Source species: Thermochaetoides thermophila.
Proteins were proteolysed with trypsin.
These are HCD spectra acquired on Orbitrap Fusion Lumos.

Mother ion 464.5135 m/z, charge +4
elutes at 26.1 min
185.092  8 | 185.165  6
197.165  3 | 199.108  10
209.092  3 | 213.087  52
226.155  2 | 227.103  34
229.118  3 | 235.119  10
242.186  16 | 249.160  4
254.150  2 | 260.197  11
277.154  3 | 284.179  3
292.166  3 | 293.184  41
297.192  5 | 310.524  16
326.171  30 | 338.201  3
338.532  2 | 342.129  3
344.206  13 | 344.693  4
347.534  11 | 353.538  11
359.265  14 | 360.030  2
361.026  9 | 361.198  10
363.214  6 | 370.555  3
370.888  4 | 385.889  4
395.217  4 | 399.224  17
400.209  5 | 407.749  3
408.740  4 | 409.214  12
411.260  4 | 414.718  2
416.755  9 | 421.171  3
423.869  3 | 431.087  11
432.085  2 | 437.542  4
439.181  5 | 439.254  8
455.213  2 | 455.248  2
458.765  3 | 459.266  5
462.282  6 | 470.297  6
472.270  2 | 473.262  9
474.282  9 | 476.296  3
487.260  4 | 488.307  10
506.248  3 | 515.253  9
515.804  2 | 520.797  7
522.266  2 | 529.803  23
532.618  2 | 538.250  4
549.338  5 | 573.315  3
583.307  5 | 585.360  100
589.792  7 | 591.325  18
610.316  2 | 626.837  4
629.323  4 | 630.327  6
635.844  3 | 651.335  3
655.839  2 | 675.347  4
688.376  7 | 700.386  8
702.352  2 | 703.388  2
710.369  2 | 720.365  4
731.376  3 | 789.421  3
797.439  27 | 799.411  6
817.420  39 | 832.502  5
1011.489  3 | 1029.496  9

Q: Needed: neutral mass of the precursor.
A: Taking the proton mass 1.00728 off the m/z and then multiplying by 4 gives 1854.025 Da.

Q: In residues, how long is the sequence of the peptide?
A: A total of 16 residues.

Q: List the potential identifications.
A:
1) IKPHKVEPEPDPEVLK (confidence 99%)

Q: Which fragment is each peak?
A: 185.092: PD-CO internal, 199.108: EP-CO internal, 209.092: EP-H2O internal, 213.087: PD internal, 226.155: KP internal, 227.103: EP internal, 229.118: VE internal, 235.119: PH internal, 242.186: b2, 260.197: y2, 284.179: y5-H2O²⁺, 293.184: y5²⁺, 310.524: b8³⁺, 326.171: VEP internal, 342.129: EPD internal, 353.538: b9³⁺, 359.265: y3, 363.214: KPH internal, 385.889: b10³⁺, 399.224: y7²⁺, 407.749: b7-H2O²⁺, 416.755: b7²⁺, 439.181: PEPD internal, 439.254: PEVL internal, 455.213: VEPE internal, 459.266: b4-NH3, 462.282: PHKV internal, 470.297: y4-H2O, 476.296: b4, 488.307: y4, 520.797: b9-H2O²⁺, 529.803: b9²⁺, 532.618: b14³⁺, 538.250: PDPEV internal, 585.360: y5, 591.325: PHKVE internal, 626.837: b11-H2O²⁺, 635.844: b11²⁺, 651.335: PDPEVL internal, 688.376: PHKVEP internal, 700.386: y6, 789.421: b14-H2O²⁺, 797.439: y7, 832.502: b7

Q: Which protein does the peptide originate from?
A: Uncharacterized protein (CTHT_0034390, G0S669, Chaetomium thermophilum), residues 289 to 304.

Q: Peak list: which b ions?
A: b2, b4, b7, b8, b9, b10, b11 and b14.

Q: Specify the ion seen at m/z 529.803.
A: The signal at m/z 529.803 is annotated b9²⁺: the first 9 residues (IKPHKVEPE), charge 2+.

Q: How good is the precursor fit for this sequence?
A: m/z (calc) = 464.5136; error = -0.1 ppm.